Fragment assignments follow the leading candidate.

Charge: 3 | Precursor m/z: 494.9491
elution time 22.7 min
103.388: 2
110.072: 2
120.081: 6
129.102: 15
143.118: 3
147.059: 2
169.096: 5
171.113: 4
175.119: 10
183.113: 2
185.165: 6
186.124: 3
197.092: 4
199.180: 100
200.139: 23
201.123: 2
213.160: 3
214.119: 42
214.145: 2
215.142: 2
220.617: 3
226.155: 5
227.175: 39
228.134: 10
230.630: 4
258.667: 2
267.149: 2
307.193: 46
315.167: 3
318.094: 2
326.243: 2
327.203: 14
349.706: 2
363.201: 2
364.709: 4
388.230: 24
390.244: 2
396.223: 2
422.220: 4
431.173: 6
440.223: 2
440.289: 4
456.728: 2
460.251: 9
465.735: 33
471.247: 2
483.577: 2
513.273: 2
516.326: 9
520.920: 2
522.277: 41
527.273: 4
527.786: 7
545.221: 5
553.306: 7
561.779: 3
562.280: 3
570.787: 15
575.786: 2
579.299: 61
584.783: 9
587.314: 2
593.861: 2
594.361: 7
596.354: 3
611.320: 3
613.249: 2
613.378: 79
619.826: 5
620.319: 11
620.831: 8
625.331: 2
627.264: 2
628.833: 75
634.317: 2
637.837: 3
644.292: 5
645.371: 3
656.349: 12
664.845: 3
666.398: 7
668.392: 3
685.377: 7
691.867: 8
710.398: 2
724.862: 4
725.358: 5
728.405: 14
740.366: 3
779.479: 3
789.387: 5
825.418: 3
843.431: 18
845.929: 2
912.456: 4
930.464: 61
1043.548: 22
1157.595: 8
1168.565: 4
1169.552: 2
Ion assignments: {"y1": 175.119, "int. LS-H2O": 183.113, "int. IV-CO": 185.165, "int. KG": 186.124, "a2": 199.180, "int. NL-CO": 200.139, "int. LS": 201.123, "int. IV": 213.160, "int. VN": 214.119, "int. PK": 226.155, "b2": 227.175, "int. NL": 228.134, "y5++": 258.667, "y6++": 307.193, "int. NLS": 315.167, "int. SDD": 318.094, "b3": 326.243, "int. IVN": 327.203, "y7++": 364.709, "y4": 388.230, "y8++": 422.220, "b4": 440.289, "y9-H2O++": 456.728, "y9++": 465.735, "y10-H2O++": 513.273, "y5": 516.326, "y10++": 522.277, "y11-NH3++": 570.787, "y11++": 579.299, "y6-NH3": 596.354, "y6": 613.378, "y12-H2O++": 619.826, "y12-NH3++": 620.319, "y12++": 628.833, "y13++": 685.377, "y7-H2O": 710.398, "y7": 728.405, "y8-H2O": 825.418, "y8": 843.431, "y9-H2O": 912.456, "y9": 930.464, "y10": 1043.548, "y11": 1157.595}
Likeliest peptide: LIVNLSDDPKGGVR (0.99)
Mods: none
Molecular formula: C64H111N19O21
Theoretical neutral mass: 1481.8202 Da
Share of listed intensity explained: 78%
Bonds covered: 11 of 13
Protein: Uncharacterized protein (Amuc_1828, B2UN35)
Measured neutral mass: 1481.825 Da
Order taken from the database: G11-V13

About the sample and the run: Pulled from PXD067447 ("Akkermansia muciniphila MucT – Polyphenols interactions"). Material from Akkermansia muciniphila ATCC BAA-835 was analysed. Sample details: strain: MucT (ATCC BAA-835); material: cells; medium: basal medium; treatment: vehicle control; time: 12 h. Cleavage enzyme: trypsin. Note that the data were acquired on Orbitrap Exploris 480 with HCD fragmentation.